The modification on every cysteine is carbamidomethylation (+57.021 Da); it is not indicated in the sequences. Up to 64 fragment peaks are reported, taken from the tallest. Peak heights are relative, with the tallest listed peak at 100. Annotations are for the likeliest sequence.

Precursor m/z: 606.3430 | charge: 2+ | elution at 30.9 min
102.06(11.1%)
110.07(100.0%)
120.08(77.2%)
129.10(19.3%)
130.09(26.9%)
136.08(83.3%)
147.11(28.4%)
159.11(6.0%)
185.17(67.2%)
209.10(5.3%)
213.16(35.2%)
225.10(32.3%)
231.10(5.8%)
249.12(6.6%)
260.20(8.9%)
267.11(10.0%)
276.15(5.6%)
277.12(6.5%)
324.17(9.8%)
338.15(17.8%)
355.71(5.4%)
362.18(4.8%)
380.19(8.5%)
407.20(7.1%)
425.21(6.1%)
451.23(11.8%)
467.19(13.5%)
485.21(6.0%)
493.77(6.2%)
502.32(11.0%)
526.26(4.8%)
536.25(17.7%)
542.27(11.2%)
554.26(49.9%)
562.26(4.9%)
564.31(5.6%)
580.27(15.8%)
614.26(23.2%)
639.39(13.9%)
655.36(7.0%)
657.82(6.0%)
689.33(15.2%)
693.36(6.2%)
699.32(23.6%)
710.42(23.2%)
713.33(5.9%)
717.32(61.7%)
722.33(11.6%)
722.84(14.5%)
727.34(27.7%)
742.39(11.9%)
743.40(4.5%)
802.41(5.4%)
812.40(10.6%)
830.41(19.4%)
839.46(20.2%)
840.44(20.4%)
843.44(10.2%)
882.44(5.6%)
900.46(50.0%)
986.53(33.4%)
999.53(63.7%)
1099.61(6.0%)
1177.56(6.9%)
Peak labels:
542.27,y4
655.36,y5
742.39,y6
843.44,y7
900.46,y8
999.53,y9
213.16,b2
882.44,y8-H2O
185.17,a2
120.08,immonium F
136.08,immonium Y
Likeliest peptide: VIVGTSLGYFR
Estimated probability: 0.99
PTMs: none
Chemical formula: C57H90N14O15
Theoretical neutral mass: 1210.6710 Da
Bond coverage: 6 of 10
Organism: Saccharomyces cerevisiae
Measured neutral mass: 1210.671 Da
Order taken from the database: V1-I2, G8-R11
Apparently also in the isolation window: HSVTEYIFEAHEIIK [z=3] - y1 147.11, b2 225.10, y2 260.20, b3 324.17, b4 425.21, y4 502.32, b5 554.26, y5 639.39, y6 710.42, b6 717.32, b7 830.41, y7 839.46, y8 986.53, y9 1099.61, b10 1177.56

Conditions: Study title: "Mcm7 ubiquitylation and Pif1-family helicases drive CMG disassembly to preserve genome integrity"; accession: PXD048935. Sample species: Saccharomyces cerevisiae. The study asks which proteins partner with the F-box protein Dia2 of the SCF-Dia2 ubiquitin ligase in budding yeast, and which partners depend on the Dia2 TPR domain. Protein A-tagged Dia2 or Dia2∆TPR was immunoprecipitated from S-phase cell extracts. Controls were TAP tag alone and TAP-tagged Sld5 of the CMG helicase. Sample details: strain: W303 background; material: cell extract immunoprecipitate; time: mid S-phase; extract: IgG immunoprecipitation, gel lane cut into 40 slices. The sample was digested using trypsin. The measurements were made on Orbitrap Exploris 480.